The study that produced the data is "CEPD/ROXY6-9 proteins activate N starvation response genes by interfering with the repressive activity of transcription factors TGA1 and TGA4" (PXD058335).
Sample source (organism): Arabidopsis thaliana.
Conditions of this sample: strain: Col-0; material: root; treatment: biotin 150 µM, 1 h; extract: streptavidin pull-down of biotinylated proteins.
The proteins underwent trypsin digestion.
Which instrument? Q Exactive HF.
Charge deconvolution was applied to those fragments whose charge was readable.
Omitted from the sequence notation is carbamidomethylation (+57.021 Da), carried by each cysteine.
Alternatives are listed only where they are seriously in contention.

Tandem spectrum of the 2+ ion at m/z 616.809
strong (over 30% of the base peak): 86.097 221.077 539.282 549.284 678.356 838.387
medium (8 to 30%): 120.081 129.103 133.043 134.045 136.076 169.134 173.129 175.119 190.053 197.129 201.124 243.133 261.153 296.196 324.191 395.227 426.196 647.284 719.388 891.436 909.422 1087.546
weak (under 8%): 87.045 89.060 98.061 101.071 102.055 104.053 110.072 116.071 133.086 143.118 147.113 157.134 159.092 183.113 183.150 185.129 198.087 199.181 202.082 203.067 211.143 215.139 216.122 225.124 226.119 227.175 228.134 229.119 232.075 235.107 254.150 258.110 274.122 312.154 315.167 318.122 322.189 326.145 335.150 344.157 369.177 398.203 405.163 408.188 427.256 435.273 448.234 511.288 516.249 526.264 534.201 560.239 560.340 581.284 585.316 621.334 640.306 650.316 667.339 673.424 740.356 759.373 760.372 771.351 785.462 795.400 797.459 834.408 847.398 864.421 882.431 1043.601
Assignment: (pyro)-QVIACGADLFR - high
Modified residues: cyclisation to pyroglutamate on the N-terminus | Intensity explained: 34% | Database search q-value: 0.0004 | Order taken from the database: Q1-I3, A7-D8
Assignments: 175.119 -> y1+ | 322.189 -> y2+ | 435.273 -> y3+ | 621.334 -> y5+ | 678.356 -> y6+ | 838.387 -> y7+ | 909.422 -> y8+ | 324.191 -> b3+ | 395.227 -> b4+ | 183.113 -> a2+ | 296.196 -> a3+ | 86.097 -> immonium L/I | 101.071 -> immonium Q | 120.081 -> immonium F | 133.043 -> immonium C(cam)